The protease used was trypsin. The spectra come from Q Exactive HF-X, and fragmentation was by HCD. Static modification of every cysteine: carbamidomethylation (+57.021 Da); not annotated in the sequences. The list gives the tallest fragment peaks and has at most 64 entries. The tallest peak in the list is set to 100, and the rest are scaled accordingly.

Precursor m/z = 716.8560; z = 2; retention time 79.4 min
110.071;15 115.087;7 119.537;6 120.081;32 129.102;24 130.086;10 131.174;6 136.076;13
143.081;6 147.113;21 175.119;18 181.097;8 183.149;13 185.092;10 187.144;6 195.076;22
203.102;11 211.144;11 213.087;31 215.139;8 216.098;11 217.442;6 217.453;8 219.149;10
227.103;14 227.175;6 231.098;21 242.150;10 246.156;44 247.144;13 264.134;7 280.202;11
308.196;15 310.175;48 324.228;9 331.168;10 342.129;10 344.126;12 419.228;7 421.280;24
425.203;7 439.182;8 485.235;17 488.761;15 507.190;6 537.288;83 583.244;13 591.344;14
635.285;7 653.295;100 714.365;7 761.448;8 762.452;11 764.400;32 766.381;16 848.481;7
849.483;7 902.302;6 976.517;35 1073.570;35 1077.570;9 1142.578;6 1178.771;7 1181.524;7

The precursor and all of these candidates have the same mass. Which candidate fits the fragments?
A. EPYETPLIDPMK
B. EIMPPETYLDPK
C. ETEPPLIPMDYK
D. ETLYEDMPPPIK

Best fit: C
A count of matched b and y ions gives 2 for A, 1 for B, 10 for C and 2 for D.

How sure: 99%
Peak labels: 129.102 = y1-H2O | 130.086 = y1-NH3 | 136.076 = Imm-Y | 147.113 = y1 | 183.149 = internal-PL-CO | 203.102 = a2 | 211.144 = internal-PL | 213.087 = b2-H2O | 227.103 = internal-EP | 227.175 = internal-LI | 231.098 = b2 | 308.196 = internal-PPL | 310.175 = y2 | 324.228 = internal-PLI | 342.129 = b3-H2O | 344.126 = internal-PMD | 421.280 = internal-PPLI | 425.203 = y3 | 439.182 = b4-H2O | 488.761 = y8²⁺ | 507.190 = internal-PMDY | 537.288 = y9²⁺ | 635.285 = y5-H2O | 653.295 = y5 | 766.381 = y6 | 976.517 = y8 | 1073.570 = y9